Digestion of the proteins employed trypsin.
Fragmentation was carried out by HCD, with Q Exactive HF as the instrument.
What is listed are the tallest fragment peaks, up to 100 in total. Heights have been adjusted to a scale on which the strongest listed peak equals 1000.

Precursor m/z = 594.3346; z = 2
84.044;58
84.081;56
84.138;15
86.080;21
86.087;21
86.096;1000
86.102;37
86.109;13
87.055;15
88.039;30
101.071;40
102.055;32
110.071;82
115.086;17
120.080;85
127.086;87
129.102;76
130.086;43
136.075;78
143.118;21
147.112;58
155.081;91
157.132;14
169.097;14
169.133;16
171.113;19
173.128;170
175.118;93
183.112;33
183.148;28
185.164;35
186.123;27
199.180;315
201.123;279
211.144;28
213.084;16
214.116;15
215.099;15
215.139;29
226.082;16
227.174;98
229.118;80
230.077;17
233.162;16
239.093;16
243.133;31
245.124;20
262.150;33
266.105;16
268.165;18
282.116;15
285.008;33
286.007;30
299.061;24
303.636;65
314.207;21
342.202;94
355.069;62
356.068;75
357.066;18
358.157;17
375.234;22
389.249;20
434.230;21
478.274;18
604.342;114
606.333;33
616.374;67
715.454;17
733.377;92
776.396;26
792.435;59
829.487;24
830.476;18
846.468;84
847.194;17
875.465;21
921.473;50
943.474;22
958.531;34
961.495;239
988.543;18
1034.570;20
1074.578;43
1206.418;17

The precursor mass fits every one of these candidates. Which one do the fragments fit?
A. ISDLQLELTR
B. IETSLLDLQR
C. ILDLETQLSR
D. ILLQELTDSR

Candidate C, ILDLETQLSR.

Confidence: 99%
Interpreted peaks:
86.096 → immonium L/I
199.180 → a2
201.123 → int. LS
961.495 → y8
173.128 → int. LS-CO
604.342 → y5
227.174 → b2
342.202 → b3
175.118 → y1
733.377 → y6
846.468 → y7
229.118 → int. LD
84.044 → immonium E-H2O
1074.578 → y9
101.071 → immonium Q
262.150 → y2
183.112 → int. LS-H2O
102.055 → immonium E
243.133 → int. LE
88.039 → immonium D
215.139 → int. LE-CO
943.474 → y8-H2O
375.234 → y3
314.207 → a3
245.124 → y2-NH3